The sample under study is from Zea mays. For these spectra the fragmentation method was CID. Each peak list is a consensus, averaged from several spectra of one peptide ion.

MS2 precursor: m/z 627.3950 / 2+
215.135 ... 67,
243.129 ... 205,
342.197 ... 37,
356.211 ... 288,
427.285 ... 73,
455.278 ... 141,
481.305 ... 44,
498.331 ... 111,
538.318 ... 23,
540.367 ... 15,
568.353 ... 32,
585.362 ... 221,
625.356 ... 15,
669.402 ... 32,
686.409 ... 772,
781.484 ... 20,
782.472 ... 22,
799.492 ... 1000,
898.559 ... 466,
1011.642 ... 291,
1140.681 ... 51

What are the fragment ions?
215.135,a_2
243.129,b_2
342.197,int. ELV
356.211,b_3
427.285,a_4
455.278,b_4
481.305,y_4-NH3
498.331,y_4
540.367,a_5
568.353,b_5
585.362,y_5
669.402,b_6
686.409,y_6
781.484,y_7-H2O
782.472,y_7-NH3
799.492,y_7
898.559,y_8
1011.642,y_9
1140.681,y_10

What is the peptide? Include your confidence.
* IELVITSPLLR 99%

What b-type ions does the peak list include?
b2, b3, b4, b5 and b6.